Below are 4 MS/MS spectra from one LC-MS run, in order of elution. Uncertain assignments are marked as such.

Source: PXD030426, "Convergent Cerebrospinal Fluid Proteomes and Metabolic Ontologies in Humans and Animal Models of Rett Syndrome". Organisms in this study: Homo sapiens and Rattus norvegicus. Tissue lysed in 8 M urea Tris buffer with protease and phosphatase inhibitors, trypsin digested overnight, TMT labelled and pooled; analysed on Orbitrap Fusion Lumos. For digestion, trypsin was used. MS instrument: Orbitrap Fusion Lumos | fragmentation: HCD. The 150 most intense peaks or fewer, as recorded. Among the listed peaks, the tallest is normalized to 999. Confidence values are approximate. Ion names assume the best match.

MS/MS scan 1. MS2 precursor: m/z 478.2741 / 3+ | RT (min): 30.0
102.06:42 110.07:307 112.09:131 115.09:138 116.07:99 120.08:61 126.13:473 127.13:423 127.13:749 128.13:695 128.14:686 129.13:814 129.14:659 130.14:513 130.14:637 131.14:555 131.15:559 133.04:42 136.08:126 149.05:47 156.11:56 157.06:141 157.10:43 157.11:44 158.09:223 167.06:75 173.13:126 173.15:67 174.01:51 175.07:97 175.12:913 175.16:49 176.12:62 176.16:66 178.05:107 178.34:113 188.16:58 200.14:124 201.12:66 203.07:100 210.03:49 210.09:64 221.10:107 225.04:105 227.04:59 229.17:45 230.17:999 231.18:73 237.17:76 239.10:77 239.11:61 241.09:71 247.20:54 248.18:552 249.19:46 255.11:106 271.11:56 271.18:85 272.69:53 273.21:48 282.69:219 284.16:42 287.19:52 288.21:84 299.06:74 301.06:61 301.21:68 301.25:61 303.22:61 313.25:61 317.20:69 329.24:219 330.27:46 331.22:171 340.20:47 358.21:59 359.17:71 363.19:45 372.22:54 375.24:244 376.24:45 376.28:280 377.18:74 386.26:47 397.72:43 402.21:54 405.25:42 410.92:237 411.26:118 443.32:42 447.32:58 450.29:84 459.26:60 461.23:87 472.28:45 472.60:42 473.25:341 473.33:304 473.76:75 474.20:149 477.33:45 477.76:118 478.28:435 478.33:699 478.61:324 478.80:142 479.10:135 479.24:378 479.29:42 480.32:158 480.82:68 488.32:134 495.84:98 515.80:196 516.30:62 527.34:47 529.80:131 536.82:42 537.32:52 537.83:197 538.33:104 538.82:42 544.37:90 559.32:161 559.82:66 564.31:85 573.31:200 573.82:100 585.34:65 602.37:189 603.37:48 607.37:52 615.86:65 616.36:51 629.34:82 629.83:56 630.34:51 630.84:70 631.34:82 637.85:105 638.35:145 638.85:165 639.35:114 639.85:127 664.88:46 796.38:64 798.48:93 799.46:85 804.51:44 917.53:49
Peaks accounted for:
y1+ +R: 175.12
y2+ +L: 288.21
y3+ +S: 375.24
y4+ +L: 488.32
y5+ +N: 602.37
y6++ +K(+229.16): 480.32
y7++ +D: 537.83
y8+++ +R: 410.92
b2+ +SD: 203.07
b3+ +R: 359.17
b4+ +D: 474.20
b6++ +K(+229.16)N: 473.25
b7++ +L: 529.80
b8++ +S: 573.31
y1-H2O+: 157.11
y1-NH3+: 158.09
y2-NH3+: 271.18
y3-NH3+: 358.21
y5-NH3+: 585.34
y8-NH3++: 607.37
y9-NH3++: 664.88
b8-H2O++: 564.31
a2+: 175.07
p-NH3+++: 472.60
p+++: 478.28
immonium R-NH3: 112.09
intact tag: 230.17
reporter ion: 126.13
reporter ion: 127.13
reporter ion: 127.13
reporter ion: 128.13
reporter ion: 128.14
reporter ion: 129.13
reporter ion: 129.14
reporter ion: 130.14
reporter ion: 130.14
reporter ion: 131.14
reporter ion: 131.15
y1+ isotope: 176.12
intact tag isotope: 231.18
y3+ isotope: 376.24
y8+++ isotope: 411.26
b6++ isotope: 473.76
p+++ isotope: 478.61
y6++ isotope: 480.82
y7++ isotope: 538.33
b8++ isotope: 573.82
y5+ isotope: 603.37
Putative peptide: SDRDK(+229.16)NLSLR, probability 99%
Molecular formula: C56[13C]4H106N19[15N]O20 | Monoisotopic mass: 1431.7997 Da | Matched intensity: 57% | Backbone bonds with an ion: 8 of 9

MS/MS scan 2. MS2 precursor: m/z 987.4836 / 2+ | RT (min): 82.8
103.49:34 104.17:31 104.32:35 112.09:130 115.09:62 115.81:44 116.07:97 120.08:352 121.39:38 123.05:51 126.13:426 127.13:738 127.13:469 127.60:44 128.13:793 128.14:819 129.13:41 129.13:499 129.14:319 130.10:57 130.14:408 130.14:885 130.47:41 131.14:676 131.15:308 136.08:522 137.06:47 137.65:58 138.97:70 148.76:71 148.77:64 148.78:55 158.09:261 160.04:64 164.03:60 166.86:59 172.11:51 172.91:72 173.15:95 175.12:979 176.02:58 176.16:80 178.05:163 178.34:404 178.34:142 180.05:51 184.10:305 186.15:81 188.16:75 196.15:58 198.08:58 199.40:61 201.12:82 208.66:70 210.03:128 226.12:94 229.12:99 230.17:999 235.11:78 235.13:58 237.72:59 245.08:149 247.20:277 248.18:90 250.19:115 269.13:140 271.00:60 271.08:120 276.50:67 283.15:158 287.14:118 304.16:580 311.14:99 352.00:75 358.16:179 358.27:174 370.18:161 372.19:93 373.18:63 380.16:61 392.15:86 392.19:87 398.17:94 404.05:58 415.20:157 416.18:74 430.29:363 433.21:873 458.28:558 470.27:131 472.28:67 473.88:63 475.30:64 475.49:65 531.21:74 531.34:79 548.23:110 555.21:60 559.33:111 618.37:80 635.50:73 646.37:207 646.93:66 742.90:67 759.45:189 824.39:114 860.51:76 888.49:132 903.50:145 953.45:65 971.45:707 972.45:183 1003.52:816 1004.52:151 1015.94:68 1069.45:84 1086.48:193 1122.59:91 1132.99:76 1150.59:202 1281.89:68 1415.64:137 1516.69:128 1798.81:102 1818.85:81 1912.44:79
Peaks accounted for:
y1+ +R: 175.12
y2+ +E: 304.16
y3+ +E: 433.21
y4+ +D: 548.23
y6+ +YL: 824.39
y7+ +F: 971.45
y8+ +D: 1086.48
y11+ +SLE: 1415.64
y12+ +T: 1516.69
b1+ +(+229.16)-K(+100.02): 458.28
b2+ +T: 559.33
b3+ +S: 646.37
b4+ +L: 759.45
b5+ +E: 888.49
b6+ +D: 1003.52
b7+ +F: 1150.59
y1-NH3+: 158.09
y2-NH3+: 287.14
y3-H2O+: 415.20
y3-NH3+: 416.18
y4-NH3+: 531.21
y7-H2O+: 953.45
y8-NH3+: 1069.45
a1+: 430.29
a2+: 531.34
a3+: 618.37
a7+: 1122.59
internal-SL: 201.12
internal-LD: 229.12
internal-ED: 245.08
internal-FY-CO: 283.15
internal-FY: 311.14
internal-LED: 358.16
internal-EDF: 392.15
internal-YLD: 392.19
immonium R-NH3: 112.09
immonium F: 120.08
immonium Y: 136.08
intact tag: 230.17
reporter ion: 126.13
reporter ion: 127.13
reporter ion: 127.13
reporter ion: 128.13
reporter ion: 128.14
reporter ion: 129.13
reporter ion: 129.13
reporter ion: 129.14
reporter ion: 130.14
reporter ion: 130.14
reporter ion: 131.14
reporter ion: 131.15
y7+ isotope: 972.45
b6+ isotope: 1004.52
Putative peptide: (+229.16)-K(+100.02)TSLEDFYLDEER, probability 90%
Molecular formula: C84[13C]4H133N18[15N]O32 | Monoisotopic mass: 1972.9469 Da | Matched intensity: 73% | Backbone bonds with an ion: 11 of 12

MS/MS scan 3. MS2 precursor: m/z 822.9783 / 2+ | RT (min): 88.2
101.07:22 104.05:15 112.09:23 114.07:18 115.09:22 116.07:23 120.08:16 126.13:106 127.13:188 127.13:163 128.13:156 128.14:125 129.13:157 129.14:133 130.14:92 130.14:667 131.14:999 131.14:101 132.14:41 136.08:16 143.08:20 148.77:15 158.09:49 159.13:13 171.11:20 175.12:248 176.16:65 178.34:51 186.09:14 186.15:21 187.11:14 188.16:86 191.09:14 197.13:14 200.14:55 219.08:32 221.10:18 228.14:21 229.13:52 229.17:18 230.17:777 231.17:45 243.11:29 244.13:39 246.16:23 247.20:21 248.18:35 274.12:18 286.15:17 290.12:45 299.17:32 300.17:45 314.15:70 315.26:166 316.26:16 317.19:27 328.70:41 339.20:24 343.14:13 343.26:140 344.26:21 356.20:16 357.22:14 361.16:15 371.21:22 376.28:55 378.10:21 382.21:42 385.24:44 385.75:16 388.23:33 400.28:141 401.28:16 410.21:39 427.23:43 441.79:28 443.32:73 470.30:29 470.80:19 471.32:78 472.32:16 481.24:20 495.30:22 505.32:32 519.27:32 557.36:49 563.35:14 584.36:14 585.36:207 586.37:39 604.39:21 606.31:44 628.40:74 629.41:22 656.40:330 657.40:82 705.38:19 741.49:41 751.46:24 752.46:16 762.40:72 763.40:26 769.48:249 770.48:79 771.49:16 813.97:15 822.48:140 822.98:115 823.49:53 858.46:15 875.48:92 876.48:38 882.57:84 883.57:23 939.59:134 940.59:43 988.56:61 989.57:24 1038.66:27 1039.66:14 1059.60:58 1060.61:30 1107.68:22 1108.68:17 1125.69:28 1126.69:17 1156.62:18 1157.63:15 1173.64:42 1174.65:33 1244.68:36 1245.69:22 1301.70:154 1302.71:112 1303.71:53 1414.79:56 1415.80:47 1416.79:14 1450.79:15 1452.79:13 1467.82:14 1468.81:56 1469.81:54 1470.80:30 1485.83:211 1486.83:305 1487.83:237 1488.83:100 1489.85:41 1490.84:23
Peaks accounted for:
y1+ +K(+229.16): 376.28
y2+ +E: 505.32
y6+: 875.48
y7+ +I: 988.56
y8+ +A: 1059.60
y9+ +N: 1173.64
y10+ +Q: 1301.70
b1+ +(+229.16)-L: 343.26
b2+ +Q: 471.32
b3+ +N: 585.36
b4+ +A: 656.40
b5+ +I: 769.48
y9-NH3+: 1156.62
a1+: 315.26
a2+: 443.32
a3+: 557.36
a4+: 628.40
a5+: 741.49
p-NH3++: 813.97
p++: 822.48
internal-NAI: 299.17
internal-QNA: 314.15
internal-QNAI: 427.23
immonium Q: 101.07
intact tag: 230.17
reporter ion: 126.13
reporter ion: 127.13
reporter ion: 127.13
reporter ion: 128.13
reporter ion: 128.14
reporter ion: 129.13
reporter ion: 129.14
reporter ion: 130.14
reporter ion: 130.14
reporter ion: 131.14
reporter ion: 131.14
reporter ion isotope: 132.14
intact tag isotope: 231.17
a1+ isotope: 316.26
b1+ isotope: 344.26
b2+ isotope: 472.32
b3+ isotope: 586.37
a4+ isotope: 629.41
b4+ isotope: 657.40
b5+ isotope: 770.48
b5+ 2nd isotope: 771.49
p++ isotope: 822.98
p++ 2nd isotope: 823.49
y6+ isotope: 876.48
y7+ isotope: 989.57
y8+ isotope: 1060.61
y9-NH3+ isotope: 1157.63
y9+ isotope: 1174.65
y10+ isotope: 1302.71
y10+ 2nd isotope: 1303.71
Putative peptide: (+229.16)-LQNAIDASPEK(+229.16) picked at isotope +1, probability 60%; or (+229.16)-LQNIADASPEK(+229.16) picked at isotope +1, probability 15%; or something unlisted, probability 25%

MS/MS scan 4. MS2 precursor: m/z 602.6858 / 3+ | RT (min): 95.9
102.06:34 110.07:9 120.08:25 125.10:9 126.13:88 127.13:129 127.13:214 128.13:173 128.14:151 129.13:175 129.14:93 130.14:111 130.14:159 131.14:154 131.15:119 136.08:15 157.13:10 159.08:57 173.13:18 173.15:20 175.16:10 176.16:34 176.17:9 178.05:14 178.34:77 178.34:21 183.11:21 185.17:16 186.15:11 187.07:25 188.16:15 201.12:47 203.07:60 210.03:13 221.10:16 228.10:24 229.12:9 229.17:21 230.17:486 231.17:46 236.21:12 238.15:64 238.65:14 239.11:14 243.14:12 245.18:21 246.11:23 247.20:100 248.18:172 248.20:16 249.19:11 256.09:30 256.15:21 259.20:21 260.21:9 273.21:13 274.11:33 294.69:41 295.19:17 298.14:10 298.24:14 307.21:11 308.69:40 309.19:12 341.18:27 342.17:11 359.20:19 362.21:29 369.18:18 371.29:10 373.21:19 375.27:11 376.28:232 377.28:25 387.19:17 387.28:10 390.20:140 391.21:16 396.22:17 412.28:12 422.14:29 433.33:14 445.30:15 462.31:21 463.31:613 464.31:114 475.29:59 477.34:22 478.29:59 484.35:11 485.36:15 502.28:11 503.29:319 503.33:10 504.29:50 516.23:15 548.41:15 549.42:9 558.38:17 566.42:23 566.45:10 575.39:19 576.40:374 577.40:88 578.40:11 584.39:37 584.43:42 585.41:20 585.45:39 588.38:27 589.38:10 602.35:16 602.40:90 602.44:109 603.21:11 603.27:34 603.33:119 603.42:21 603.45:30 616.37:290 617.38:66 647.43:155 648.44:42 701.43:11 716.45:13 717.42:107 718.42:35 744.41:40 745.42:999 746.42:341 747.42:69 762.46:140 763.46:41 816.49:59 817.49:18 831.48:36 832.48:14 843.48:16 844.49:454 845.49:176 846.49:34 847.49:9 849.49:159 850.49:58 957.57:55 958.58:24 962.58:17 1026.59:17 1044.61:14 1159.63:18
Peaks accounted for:
y1+ +K(+229.16): 376.28
y2+ +S: 463.31
y3+ +L: 576.40
y4+ +A: 647.43
y5+ +N(+0.98): 762.46
y6+ +S: 849.49
y7+ +L: 962.58
b1+ +(+229.16)-C(+57.02): 390.20
b2+ +I: 503.29
b3+ +I: 616.37
b4+ +E: 745.42
b5+ +V: 844.49
b6+ +L: 957.57
b7+ +S: 1044.61
b8+ +N(+0.98): 1159.63
y2-H2O+: 445.30
y3-H2O+: 558.38
y6-H2O+: 831.48
b7-H2O+: 1026.59
a1+: 362.21
a2+: 475.29
a3+: 588.38
a4+: 717.42
a5+: 816.49
internal-N(+0.98)A-CO: 159.08
internal-LS-CO: 173.13
internal-LS-H2O: 183.11
internal-N(+0.98)A: 187.07
internal-LS: 201.12
internal-SN(+0.98): 203.07
internal-EV: 229.12
internal-IE: 243.14
internal-SN(+0.98)A-H2O: 256.09
internal-SN(+0.98)A: 274.11
internal-LSN(+0.98)A: 387.19
immonium E: 102.06
intact tag: 230.17
reporter ion: 126.13
reporter ion: 127.13
reporter ion: 127.13
reporter ion: 128.13
reporter ion: 128.14
reporter ion: 129.13
reporter ion: 129.14
reporter ion: 130.14
reporter ion: 130.14
reporter ion: 131.14
reporter ion: 131.15
intact tag isotope: 231.17
y1+ isotope: 377.28
b1+ isotope: 391.21
y2+ isotope: 464.31
b2+ isotope: 504.29
y3+ isotope: 577.40
y3+ 2nd isotope: 578.40
a3+ isotope: 589.38
b3+ isotope: 617.38
y4+ isotope: 648.44
a4+ isotope: 718.42
b4+ isotope: 746.42
b4+ 2nd isotope: 747.42
y5+ isotope: 763.46
a5+ isotope: 817.49
y6-H2O+ isotope: 832.48
b5+ isotope: 845.49
b5+ 2nd isotope: 846.49
b5+ 3rd isotope: 847.49
y6+ isotope: 850.49
b6+ isotope: 958.58
Putative peptide: (+229.16)-C(+57.02)IIEVLSN(+0.98)ALSK(+229.16), probability 99%
Molecular formula: C74[13C]8H142N16[15N]2O24S | Monoisotopic mass: 1805.0374 Da | Matched intensity: 79% | Backbone bonds with an ion: 11 of 11